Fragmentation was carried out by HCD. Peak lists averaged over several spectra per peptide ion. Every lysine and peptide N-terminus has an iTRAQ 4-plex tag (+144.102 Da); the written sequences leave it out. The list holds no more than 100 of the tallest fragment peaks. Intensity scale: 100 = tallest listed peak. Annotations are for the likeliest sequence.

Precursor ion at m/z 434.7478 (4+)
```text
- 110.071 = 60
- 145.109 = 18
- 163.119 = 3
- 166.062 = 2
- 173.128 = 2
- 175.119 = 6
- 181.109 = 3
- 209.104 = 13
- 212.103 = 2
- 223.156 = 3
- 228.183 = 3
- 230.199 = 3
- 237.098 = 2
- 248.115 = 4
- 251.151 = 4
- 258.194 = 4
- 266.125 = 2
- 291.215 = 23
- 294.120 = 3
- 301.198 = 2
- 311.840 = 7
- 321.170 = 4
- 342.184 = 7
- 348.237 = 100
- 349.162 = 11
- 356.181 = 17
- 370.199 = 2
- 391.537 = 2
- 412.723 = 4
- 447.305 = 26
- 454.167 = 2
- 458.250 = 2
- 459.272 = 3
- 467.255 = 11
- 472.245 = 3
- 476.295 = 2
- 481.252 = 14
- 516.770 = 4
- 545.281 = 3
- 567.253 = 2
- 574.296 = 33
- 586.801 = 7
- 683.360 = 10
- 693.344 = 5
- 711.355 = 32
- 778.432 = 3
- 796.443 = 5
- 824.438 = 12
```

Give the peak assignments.
- 291.215: y1 +K
- 348.237: y2 +G
- 447.305: y3 +V
- 258.194: b1 +L
- 459.272: b4 +SGG
- 574.296: b5 +D
- 711.355: b6 +H
- 356.181: b6 2+
- 824.438: b7 +I
- 412.723: b7 2+
- 481.252: b8 2+ +H
- 321.170: b8 3+
- 516.770: b9 2+ +A
- 545.281: b10 2+ +G
- 693.344: b6-H2O
- 472.245: b8-H2O 2+
- 586.801: b11-H2O 2+
- 230.199: a1
- 683.360: a6
- 796.443: a7
- 181.109: int(HA-CO)
- 209.104: int(HA)
- 223.156: int(HI-CO)
- 251.151: int(HI)
- 266.125: int(HAG)
- 110.071: imm H
- 145.109: tag ion

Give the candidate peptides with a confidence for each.
1) LSGGDHIHAGTVVGK - firm

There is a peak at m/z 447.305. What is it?
The annotation at m/z 447.305 is y3, which stands for the last 3 residues (VGK), charge 1+.

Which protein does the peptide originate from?
Ribulose bisphosphate carboxylase large chain (rbcL, O03042), residues 320 to 334.